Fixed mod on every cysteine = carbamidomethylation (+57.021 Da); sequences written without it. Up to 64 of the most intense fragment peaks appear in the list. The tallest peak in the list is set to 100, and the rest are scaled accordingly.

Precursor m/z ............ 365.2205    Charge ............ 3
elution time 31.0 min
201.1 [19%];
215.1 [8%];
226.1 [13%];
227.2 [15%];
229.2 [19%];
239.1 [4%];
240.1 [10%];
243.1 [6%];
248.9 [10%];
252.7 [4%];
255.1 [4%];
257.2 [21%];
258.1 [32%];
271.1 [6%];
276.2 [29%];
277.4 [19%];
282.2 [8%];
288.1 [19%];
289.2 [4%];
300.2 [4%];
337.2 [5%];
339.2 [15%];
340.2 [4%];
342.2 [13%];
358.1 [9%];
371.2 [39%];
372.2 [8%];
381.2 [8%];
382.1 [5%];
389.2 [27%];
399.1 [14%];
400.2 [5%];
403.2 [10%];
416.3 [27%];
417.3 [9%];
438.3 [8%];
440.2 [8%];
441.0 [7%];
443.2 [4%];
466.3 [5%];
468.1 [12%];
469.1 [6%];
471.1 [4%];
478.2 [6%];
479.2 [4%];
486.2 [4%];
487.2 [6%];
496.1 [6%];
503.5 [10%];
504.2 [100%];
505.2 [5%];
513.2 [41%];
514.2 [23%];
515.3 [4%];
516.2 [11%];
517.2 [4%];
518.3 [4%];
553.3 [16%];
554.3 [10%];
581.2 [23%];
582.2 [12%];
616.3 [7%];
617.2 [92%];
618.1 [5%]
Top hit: DVRPLPQLR
Confidence in the match: 0.99
Mods: none; Formula: C48H84N16O13; Theoretical neutral mass: 1092.6404 Da; Precursor mass error: -0.6 ppm; Intensity explained: 26%; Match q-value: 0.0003; Protein match: Thymidylate synthase 2 (thyA2, P11044); Protein positions: 223-231; Organism: Bacillus subtilis
Peak labels:
m/z 215.1: b2
m/z 257.2: y4++
m/z 271.1: y2-NH3
m/z 288.1: y2
m/z 371.2: b3
m/z 372.2: b3 iso1
m/z 399.1: y3-NH3
m/z 400.2: y3-NH3 iso1
m/z 416.3: y3
m/z 417.3: y3 iso1
m/z 468.1: b4
m/z 513.2: y4
m/z 581.2: b5

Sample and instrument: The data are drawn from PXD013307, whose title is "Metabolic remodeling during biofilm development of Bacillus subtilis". The origin of the sample is Bacillus subtilis subsp. subtilis NCIB 3610 = ATCC 6051 = DSM 10. Sample conditions: strain: NCIB 3610; material: pellicle biofilm cells; time: 28 h. Proteolytic enzyme: trypsin. Precursor fragmentation: HCD. Fragment m/z values are accurate only to about 0.5.